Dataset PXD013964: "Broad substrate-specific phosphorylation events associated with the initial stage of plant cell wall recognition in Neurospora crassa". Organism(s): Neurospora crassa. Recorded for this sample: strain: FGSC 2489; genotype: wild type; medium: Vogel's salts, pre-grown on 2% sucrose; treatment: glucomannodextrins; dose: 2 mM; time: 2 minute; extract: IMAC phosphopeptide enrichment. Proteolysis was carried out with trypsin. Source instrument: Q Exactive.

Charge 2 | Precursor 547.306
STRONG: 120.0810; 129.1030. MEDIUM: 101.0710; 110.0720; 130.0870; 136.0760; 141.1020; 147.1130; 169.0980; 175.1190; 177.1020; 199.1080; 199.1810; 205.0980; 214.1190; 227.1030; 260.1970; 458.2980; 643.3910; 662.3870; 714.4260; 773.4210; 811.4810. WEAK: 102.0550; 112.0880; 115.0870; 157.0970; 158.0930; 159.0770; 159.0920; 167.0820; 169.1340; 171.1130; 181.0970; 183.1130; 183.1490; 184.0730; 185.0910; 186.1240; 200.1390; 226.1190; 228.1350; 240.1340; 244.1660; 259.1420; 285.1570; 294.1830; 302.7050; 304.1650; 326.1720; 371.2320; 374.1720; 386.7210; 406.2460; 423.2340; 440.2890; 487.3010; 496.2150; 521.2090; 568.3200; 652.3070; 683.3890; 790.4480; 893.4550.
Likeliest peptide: FGVQGFPTLK
Confidence: 0.99
PTMs: none | Matched intensity: 46% | Bonds covered: 6 of 9 | From protein: Protein disulfide-isomerase erp38 (erp38, Q92249) | Position in protein: 91-100 | Observed mass: 1092.597 Da
Peak labels: 120.08 is imm(F), 129.10 is y1-H2O, 458.30 is y4, 205.10 is b2, 147.11 is y1, 101.07 is imm(Q), 130.09 is y1-NH3, 662.39 is y6, 260.20 is y2, 177.10 is a2, 773.42 is y7-NH3, 440.29 is y4-H2O, 285.16 is int GVQ, 294.18 is y5-H2O^2, 304.17 is b3, 790.45 is y7, 386.72 is y7-H2O^2